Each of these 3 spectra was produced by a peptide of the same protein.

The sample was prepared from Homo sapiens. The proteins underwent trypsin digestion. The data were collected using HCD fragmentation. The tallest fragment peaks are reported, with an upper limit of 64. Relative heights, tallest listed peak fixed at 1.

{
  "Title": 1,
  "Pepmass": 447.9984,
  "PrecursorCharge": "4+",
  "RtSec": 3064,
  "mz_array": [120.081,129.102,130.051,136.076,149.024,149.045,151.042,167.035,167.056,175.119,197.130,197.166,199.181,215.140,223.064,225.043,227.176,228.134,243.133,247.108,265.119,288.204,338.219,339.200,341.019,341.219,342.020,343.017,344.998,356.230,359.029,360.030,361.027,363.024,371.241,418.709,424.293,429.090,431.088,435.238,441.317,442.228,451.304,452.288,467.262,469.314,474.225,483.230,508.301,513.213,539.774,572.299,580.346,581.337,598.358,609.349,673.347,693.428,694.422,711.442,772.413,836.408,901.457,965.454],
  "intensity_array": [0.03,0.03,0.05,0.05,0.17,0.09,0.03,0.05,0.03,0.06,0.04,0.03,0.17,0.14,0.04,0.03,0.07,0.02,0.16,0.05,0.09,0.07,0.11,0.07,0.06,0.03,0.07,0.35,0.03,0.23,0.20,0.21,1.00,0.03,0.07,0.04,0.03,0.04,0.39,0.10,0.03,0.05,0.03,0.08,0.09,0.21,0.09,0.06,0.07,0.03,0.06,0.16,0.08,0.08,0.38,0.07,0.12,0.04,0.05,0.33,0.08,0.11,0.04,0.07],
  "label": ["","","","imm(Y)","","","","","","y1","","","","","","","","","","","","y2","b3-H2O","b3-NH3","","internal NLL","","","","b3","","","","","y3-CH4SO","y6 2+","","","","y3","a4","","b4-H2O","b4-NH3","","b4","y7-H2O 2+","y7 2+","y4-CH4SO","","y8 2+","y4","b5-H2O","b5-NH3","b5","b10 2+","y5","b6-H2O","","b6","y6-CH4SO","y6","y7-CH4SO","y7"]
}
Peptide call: KNLLELIEYTHM(+15.99)LR - 99%

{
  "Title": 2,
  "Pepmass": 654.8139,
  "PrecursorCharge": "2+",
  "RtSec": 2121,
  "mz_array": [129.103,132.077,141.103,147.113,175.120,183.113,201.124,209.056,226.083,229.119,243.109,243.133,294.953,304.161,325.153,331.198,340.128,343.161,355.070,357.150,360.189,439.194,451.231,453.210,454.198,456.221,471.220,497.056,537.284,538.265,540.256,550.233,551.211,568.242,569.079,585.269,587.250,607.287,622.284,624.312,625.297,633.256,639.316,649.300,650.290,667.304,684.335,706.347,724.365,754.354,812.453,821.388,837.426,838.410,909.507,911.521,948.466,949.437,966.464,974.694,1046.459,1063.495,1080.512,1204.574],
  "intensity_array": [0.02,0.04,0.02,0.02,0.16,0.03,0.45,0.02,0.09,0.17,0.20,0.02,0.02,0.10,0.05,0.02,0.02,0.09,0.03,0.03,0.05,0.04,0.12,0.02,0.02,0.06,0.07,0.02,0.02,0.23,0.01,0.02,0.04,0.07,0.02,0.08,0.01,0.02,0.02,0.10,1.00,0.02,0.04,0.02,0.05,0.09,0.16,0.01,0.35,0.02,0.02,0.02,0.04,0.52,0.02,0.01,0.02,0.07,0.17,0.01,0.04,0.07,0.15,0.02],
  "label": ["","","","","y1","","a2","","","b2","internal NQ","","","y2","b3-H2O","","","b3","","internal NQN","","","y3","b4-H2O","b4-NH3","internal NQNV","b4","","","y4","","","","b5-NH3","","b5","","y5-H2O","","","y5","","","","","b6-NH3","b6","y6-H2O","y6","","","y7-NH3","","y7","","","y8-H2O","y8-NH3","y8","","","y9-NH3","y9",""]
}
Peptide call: DLNQNVSSFQ(+0.98)R - 99%

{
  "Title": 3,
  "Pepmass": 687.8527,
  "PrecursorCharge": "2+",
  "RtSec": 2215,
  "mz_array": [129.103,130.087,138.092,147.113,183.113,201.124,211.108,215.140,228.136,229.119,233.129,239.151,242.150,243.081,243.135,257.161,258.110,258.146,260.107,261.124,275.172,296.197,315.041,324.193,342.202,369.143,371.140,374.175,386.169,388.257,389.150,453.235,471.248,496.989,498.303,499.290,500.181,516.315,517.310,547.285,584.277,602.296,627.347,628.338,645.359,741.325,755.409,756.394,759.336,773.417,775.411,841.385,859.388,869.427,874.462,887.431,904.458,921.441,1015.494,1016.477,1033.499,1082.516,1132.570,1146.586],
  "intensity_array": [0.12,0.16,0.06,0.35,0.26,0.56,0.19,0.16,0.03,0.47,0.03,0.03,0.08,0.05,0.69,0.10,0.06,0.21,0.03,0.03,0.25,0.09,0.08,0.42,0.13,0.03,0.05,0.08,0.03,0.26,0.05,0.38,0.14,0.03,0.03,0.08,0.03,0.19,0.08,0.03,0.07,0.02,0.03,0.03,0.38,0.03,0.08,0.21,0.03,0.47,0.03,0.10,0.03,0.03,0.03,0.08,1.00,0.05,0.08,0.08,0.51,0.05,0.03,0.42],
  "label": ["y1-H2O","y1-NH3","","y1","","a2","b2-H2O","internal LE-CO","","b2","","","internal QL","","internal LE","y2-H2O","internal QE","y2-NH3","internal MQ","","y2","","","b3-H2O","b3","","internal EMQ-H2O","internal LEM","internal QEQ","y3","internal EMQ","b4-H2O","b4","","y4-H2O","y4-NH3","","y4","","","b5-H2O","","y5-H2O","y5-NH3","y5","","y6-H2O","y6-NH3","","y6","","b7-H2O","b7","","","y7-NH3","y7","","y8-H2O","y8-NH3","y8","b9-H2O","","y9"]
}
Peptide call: Q(+0.98)VLEMQEQLQK - 99%

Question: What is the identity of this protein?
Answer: V-type proton ATPase 116 kDa subunit a 2 (ATP6V0A2, Q9Y487).

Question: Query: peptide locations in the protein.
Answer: DLNQNVSSFQR (39-49), QVLEMQEQLQK (93-103), KNLLELIEYTHMLR (120-133).

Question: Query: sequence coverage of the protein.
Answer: Coverage 4% (36/856 residues).